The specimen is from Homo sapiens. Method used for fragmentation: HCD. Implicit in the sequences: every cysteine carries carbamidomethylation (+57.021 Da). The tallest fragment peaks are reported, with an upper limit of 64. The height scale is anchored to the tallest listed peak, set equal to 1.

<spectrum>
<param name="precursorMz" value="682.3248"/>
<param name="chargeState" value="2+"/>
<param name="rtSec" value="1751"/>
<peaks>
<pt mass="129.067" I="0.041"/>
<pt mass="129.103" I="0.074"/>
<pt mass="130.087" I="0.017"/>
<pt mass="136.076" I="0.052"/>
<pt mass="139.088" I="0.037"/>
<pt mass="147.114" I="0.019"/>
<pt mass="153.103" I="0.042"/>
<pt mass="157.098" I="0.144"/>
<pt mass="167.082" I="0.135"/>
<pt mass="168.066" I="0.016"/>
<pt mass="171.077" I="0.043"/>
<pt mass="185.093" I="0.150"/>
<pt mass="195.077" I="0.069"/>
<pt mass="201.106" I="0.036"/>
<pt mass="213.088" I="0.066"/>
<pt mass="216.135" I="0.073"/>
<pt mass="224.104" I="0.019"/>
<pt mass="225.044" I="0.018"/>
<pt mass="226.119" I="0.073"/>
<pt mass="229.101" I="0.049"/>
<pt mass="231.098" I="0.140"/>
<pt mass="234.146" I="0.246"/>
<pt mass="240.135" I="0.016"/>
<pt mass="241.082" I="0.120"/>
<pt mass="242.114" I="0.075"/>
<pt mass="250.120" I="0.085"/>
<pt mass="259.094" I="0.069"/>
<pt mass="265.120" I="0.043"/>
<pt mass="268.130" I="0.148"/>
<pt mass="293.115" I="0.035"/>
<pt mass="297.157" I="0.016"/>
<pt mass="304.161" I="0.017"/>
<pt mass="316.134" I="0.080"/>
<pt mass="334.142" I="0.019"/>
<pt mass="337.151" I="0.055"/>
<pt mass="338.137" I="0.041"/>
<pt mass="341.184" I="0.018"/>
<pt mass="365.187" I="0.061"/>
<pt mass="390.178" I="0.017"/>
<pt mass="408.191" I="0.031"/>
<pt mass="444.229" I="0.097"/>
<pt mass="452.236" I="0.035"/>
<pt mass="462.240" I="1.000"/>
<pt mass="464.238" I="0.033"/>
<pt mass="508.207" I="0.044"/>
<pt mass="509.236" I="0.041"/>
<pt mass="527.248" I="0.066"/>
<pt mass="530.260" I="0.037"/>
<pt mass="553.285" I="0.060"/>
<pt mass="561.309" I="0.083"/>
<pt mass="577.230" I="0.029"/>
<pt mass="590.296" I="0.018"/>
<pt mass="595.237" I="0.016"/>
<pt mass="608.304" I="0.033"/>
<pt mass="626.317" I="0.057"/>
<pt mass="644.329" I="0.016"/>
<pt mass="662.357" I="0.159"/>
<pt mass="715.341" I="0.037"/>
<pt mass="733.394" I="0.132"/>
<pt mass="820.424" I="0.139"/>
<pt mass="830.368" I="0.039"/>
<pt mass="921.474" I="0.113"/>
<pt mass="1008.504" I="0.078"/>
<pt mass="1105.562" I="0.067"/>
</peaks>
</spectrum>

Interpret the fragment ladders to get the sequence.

A precursor at m/z 682.3248 with charge 2+ means a neutral mass of 1362.635 Da.

Series: y; read from: C-terminus; start: water plus a proton (19.018):
y1 147.114: +128.096 = K
y2 234.146: +87.032 = S
y3 365.187: +131.041 = M
y4 462.240: +97.053 = P
y5 561.309: +99.069 = V
y6 662.357: +101.048 = T
y7 733.394: +71.037 = A
y8 820.424: +87.030 = S
y9 921.474: +101.050 = T
y10 1008.504: +87.030 = S
y11 1105.562: +97.058 = P
The gap from the last y ion to the whole peptide (MH+) is 258.08, which corresponds to maybe E + E

Reading, N- to C-terminus: (258.08 Da)PSTSATVPMSK (unresolved stretches are given as masses).

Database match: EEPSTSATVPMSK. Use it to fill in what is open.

The gap of 258.08 is EE, calculated 258.085.
The peptide's calculated mass is 1362.634 Da.

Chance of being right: 0.99
Peak assignments:
m/z 147.114: y1+ +K
m/z 234.146: y2+ +S
m/z 365.187: y3+ +M
m/z 462.240: y4+ +P
m/z 561.309: y5+ +V
m/z 662.357: y6+ +T
m/z 733.394: y7+ +A
m/z 820.424: y8+ +S
m/z 921.474: y9+ +T
m/z 1008.504: y10+ +S
m/z 1105.562: y11+ +P
m/z 553.285: y11++
m/z 259.094: b2+ +EE
m/z 129.103: y1-H2O+
m/z 130.087: y1-NH3+
m/z 216.135: y2-H2O+
m/z 444.229: y4-H2O+
m/z 452.236: y9-H2O++
m/z 241.082: b2-H2O+
m/z 338.137: b3-H2O+
m/z 231.098: a2+
m/z 157.098: int. PS-CO
m/z 167.082: int. PS-H2O
m/z 185.093: int. PS
m/z 201.106: int. PM-CO
m/z 229.101: int. PM
m/z 316.134: int. PMS